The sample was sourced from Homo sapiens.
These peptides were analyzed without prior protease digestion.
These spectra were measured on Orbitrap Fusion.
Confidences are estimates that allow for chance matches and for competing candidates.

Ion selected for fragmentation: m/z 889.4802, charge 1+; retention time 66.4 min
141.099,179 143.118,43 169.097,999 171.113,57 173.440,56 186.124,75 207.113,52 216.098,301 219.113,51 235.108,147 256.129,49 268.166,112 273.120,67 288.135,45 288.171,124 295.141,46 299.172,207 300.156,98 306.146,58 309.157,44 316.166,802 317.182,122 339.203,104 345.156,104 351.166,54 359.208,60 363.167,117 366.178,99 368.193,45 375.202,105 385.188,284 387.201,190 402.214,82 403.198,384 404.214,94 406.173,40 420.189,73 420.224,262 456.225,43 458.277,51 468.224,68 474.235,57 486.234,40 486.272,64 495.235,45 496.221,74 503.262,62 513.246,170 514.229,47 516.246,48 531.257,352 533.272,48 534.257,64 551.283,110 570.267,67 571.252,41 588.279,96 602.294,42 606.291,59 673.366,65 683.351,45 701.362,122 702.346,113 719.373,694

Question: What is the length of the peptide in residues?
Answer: Residues: 9.

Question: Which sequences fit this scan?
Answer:
  AVPAFSQGL (prob. 99%)

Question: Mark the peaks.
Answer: 316.166: int PAF, 719.373: y7, 403.198: int PAFS, 531.257: int PAFSQ, 299.172: y3-H2O, 317.182: y3, 701.362: b7, 363.167: int FSQ, 702.346: y7-NH3, 268.166: b3, 551.283: y5, 339.203: b4, 345.156: int FSQ-H2O, 588.279: int PAFSQG, 404.214: y4, 420.189: int FSQG, 273.120: int SQG, 673.366: a7, 534.257: y5-NH3, 486.272: b5, 306.146: int AFS, 171.113: b2, 458.277: a5, 533.272: y5-H2O, 683.351: b7-H2O, 288.135: int AFS-H2O, 143.118: a2

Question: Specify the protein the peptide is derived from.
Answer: BAR/IMD domain-containing adapter protein 2 (BAIAP2, Q9UQB8), residues 494 to 502.

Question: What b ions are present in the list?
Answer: b2, b3, b4, b5 and b7.

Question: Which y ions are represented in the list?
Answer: y3, y4, y5 and y7.

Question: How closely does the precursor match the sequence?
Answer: Calculated m/z: 889.4778; error: +2.7 ppm.